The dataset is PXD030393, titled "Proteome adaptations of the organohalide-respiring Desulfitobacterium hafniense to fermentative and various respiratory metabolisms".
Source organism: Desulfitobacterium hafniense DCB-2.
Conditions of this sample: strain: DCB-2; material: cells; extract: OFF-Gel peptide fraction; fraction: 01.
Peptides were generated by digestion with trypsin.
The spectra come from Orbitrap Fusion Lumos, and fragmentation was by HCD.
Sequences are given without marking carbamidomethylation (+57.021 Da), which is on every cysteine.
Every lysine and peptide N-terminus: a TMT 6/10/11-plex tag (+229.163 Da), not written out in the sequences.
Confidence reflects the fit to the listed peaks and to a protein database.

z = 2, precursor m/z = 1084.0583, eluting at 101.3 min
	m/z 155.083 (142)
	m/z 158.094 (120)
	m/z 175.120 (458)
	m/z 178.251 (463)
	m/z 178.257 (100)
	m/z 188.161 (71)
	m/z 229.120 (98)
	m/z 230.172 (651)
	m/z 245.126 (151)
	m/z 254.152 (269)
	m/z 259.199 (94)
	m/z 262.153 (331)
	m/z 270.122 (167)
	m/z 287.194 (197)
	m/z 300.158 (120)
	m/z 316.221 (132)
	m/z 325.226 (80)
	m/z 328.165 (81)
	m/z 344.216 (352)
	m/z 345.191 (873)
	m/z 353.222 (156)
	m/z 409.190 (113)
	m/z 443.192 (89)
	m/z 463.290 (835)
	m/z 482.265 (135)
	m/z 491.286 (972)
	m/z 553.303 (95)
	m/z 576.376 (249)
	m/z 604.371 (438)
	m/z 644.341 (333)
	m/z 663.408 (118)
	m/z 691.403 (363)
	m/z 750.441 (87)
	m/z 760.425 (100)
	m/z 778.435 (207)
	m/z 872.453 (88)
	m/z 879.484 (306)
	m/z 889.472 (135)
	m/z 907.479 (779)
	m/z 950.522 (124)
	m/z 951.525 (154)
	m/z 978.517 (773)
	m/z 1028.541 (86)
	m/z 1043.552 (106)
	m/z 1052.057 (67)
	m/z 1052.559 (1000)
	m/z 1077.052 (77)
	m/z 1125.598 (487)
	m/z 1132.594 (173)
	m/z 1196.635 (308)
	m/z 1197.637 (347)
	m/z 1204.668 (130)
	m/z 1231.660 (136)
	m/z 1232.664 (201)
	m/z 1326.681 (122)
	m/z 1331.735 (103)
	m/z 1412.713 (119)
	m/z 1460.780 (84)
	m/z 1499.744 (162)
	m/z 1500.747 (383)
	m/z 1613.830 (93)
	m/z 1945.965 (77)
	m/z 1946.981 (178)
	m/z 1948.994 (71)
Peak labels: 175.120: y1 +R, 262.153: y2 +S, 409.190: y3 +M(+15.99), 287.194: b1 +G, 344.216: b2 +G, 491.286: b3 +F, 604.371: b4 +I, 691.403: b5 +S, 778.435: b6 +S, 907.479: b7 +E, 978.517: b8 +A, 1132.594: b10 +PG, 1231.660: b11 +V, 158.094: y1-NH3, 245.126: y2-NH3, 345.191: y3-CH4SO, 644.341: y6-CH4SO, 872.453: y8-CH4SO, 1028.541: y10-CH4SO, 1125.598: y11-CH4SO, 1196.635: y12-CH4SO, 1412.713: y14-CH4SO, 1499.744: y15-CH4SO, 760.425: b6-H2O, 889.472: b7-H2O, 259.199: a1, 316.221: a2, 463.290: a3, 576.376: a4, 663.408: a5, 750.441: a6, 879.484: a7, 950.522: a8, 1052.057: p-CH4SO++, 155.083: int PG, 229.120: int VE, 254.152: int PGV, 300.158: int VEA, 353.222: int PGVV, 482.265: int PGVVE, 553.303: int PGVVEA, 230.172: cleaved tag, 1197.637: y12-CH4SO isotope, 1232.664: b11 isotope
Proposed sequence: GGFISSEAPGVVEALDM(+15.99)SR
Reliability: secure, 99%
PTMs: oxidation on M17
Chemical formula: C90[13C]4H152N23[15N]O32S
Monoisotopic mass: 2166.0830 Da
Matched intensity: 77%
Bond coverage: 13 of 18
Protein match: Nickel-dependent hydrogenase large subunit (Dhaf_3270, B8G2D8)
Position in protein: 280-298
Organism: Desulfitobacterium hafniense